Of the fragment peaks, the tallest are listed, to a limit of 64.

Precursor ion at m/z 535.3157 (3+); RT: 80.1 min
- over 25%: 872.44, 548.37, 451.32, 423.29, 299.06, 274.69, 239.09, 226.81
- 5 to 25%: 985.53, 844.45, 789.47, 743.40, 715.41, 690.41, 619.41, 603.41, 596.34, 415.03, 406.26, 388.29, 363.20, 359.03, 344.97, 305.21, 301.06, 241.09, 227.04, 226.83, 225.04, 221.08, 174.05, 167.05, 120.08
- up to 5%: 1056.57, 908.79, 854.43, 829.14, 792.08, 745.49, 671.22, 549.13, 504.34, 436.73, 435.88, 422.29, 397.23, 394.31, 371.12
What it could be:
* [+304.2071]-TW[+3.9949]FELAPK[+304.2071]	fairly high, 90%
Molecular formula: C64[13C]14H120N12[15N]4O19
Precursor error: -0.9 ppm
Matched intensity: 51%
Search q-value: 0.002
Neutral mass: 1602.925 Da
What each peak is: {"F immonium": 120.08, "y2^2": 274.69, "tag ion": 305.21, "b1": 406.26, "y1": 451.32, "y2": 548.37, "b2": 596.34, "y3": 619.41, "a3": 715.41, "b3": 743.40, "a4": 844.45, "b4-18": 854.43, "b4": 872.44, "b5": 985.53, "b6": 1056.57}

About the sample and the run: Proteolysis: trypsin. The instrument was Orbitrap Fusion Lumos.